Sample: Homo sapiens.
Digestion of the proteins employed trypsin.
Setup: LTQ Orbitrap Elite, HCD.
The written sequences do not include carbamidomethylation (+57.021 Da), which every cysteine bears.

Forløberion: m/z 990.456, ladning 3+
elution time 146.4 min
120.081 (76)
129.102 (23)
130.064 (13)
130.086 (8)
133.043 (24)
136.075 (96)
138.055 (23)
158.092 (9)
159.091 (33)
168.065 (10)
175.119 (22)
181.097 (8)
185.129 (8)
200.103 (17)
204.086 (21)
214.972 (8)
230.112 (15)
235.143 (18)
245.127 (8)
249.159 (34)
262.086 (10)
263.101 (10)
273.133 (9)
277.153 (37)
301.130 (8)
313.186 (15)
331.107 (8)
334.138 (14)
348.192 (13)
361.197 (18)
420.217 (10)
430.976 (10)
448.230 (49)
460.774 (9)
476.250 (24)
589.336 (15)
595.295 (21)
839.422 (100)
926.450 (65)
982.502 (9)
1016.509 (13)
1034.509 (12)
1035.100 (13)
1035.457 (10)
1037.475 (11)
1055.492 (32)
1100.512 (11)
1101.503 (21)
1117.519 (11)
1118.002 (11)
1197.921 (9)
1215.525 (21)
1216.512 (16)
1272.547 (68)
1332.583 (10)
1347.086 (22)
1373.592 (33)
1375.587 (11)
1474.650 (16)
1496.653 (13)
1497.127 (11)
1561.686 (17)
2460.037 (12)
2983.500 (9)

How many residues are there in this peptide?
The peptide has 26 residues.

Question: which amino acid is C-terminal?
R, arginine.

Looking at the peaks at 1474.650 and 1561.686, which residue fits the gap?
The separation is 87.036, consistent with serine (S) at residue mass 87.032.

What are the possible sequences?
YLAQIGDSVSLTCSTTGCESPFFSWR
Posterior probability: 99%

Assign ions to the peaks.
mz,ion
175.119,y1 +R
361.197,y2 +W
448.230,y3 +S
595.295,y4 +F
839.422,y6 +PF
420.217,y6²⁺
926.450,y7 +S
1055.492,y8 +E
1215.525,y9 +C
1272.547,y10 +G
1373.592,y11 +T
1474.650,y12 +T
1561.686,y13 +S
1347.086,y24²⁺
277.153,b2 +YL
348.192,b3 +A
476.250,b4 +Q
589.336,b5 +I
1034.509,b10
158.092,y1-NH3
1037.475,y8-H2O
1016.509,b10-H2O
249.159,a2
185.129,int(LA)
200.103,int(AQ)
245.127,int(PF)
262.086,int(TC)
313.186,int(LAQ)
120.081,F immonium
133.043,C(cam) immonium
136.075,Y immonium
159.091,W immonium

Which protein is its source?
Vascular cell adhesion protein 1 (VCAM1, P19320), residues 35 to 60.

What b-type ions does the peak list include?
b2, b3, b4, b5 and b10.

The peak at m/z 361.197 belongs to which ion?
Peak at m/z 361.197, assigned y2: the last 2 residues (WR), charge 1+.